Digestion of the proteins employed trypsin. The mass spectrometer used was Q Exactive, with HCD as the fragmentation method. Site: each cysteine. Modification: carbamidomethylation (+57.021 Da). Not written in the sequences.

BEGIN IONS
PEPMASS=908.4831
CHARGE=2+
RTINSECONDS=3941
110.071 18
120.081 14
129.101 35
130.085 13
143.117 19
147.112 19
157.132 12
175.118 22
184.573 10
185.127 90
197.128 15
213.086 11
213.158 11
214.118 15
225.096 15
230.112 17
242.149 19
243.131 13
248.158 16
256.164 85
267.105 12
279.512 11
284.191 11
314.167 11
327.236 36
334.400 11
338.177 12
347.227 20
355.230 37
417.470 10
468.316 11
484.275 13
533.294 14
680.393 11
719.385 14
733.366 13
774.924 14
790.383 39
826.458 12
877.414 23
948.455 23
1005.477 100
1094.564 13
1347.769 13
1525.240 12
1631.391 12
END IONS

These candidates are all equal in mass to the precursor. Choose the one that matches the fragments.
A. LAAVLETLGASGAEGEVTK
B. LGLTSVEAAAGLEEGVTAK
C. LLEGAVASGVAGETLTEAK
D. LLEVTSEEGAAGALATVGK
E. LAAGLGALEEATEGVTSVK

Chosen: A (LAAVLETLGASGAEGEVTK).

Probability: 99%
Fragment ions: y1-H2O 129.10; y1-NH3 130.09; y1 147.11; a2 157.13; b2 185.13; VL internal 213.16; AAV internal 242.15; LE internal 243.13; y2 248.16; b3 256.16; a4 327.24; y3 347.23; b4 355.23; b5 468.32; y5 533.29; b7-H2O 680.39; y7 733.37; y8 790.38; y9 877.41; y10 948.46; y11 1005.48